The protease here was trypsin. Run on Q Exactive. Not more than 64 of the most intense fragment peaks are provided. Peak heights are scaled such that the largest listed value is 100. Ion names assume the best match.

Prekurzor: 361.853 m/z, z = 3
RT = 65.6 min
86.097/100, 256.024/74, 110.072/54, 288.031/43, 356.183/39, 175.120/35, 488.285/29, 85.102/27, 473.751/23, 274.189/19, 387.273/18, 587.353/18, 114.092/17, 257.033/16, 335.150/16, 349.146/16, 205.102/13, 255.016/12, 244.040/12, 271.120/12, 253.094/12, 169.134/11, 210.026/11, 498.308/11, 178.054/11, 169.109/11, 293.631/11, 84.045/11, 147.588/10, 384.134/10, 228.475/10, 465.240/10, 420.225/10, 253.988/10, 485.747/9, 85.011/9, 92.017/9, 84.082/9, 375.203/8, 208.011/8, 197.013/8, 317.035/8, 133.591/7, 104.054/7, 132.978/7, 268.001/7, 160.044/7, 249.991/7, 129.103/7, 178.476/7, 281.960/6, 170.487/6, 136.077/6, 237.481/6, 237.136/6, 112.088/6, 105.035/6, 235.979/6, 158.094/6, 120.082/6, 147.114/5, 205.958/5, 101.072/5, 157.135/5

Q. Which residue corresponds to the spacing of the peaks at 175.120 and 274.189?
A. The gap amounts to 99.069; the matching residue is valine (V) at residue mass 99.068.

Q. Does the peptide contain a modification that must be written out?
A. Yes, record carbamidomethylation on C4.

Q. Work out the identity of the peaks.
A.
175.120 → y1
274.189 → y2
387.273 → y3
473.751 → y7^2
147.588 → b2^2
205.102 → b3^2
349.146 → b5^2
158.094 → y1-17
498.308 → y4-17
465.240 → y7-17^2
356.183 → p-17^3
84.045 → Imm-Q-17
86.097 → Imm-L/I
101.072 → Imm-Q
110.072 → Imm-H
112.088 → Imm-R-17

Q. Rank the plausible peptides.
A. HRDC[+57.0215]QLVR
Estimated probability: 99%